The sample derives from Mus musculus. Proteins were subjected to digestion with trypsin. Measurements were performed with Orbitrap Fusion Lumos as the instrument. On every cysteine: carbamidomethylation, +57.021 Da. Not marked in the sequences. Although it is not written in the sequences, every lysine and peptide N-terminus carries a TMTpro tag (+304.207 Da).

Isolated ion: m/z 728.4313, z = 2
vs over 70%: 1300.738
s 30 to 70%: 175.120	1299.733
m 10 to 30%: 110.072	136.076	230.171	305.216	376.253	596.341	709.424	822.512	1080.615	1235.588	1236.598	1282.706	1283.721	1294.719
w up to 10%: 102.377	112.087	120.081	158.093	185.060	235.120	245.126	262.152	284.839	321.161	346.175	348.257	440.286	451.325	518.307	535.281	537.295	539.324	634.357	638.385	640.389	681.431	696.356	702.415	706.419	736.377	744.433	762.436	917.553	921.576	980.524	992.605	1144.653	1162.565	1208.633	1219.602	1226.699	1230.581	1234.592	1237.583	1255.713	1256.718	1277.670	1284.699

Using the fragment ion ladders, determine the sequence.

The precursor sits at m/z 728.4313 with charge 2+, so the neutral mass is 1454.848 Da.

y-ion series, C-terminus onward, starting at 19.018 (water plus a proton):
y1 175.120: +156.102 = R
y2 262.152: +87.032 = S
y? 535.281: +273.129 = a mass that would fit C(+57.02) + L/I, or S + W
y? 634.357: +99.076 = V
y? 917.553: +283.196 = residues left unassigned
y? 1080.615: +163.062 = Y
From the final y ion to the full peptide (MH+): 375.24 = A with the terminal +304.21

b series read N-terminus first; origin at a proton (1.007):
b1 376.253: +375.246 = A with the terminal +304.21
b2 539.324: +163.071 = Y
b3 596.341: +57.017 = G
b4 709.424: +113.083 = L/I
b5 822.512: +113.088 = L/I
b6 921.576: +99.064 = V
b7 992.605: +71.029 = A

From b 992.605, y 262.152 and the neutral mass: 202.11 = maybe T + T

These steps get as far as AYGLLVA{202.11}SR, leaving the gaps open. I and L are not distinguished.

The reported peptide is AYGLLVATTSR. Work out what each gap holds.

202.11: TT, 202.095 by calculation
Calculated mass 1454.842 Da; observed 1454.848 Da.

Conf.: very high, 99%
Peaks accounted for:
175.120,y1
262.152,y2
535.281,y5
634.357,y6
917.553,y9
1080.615,y10
376.253,b1
539.324,b2
596.341,b3
709.424,b4
822.512,b5
921.576,b6
992.605,b7
158.093,y1-NH3
245.126,y2-NH3
346.175,y3-NH3
348.257,a1
681.431,a4
112.087,immonium R-NH3
136.076,immonium Y
305.216,intact tag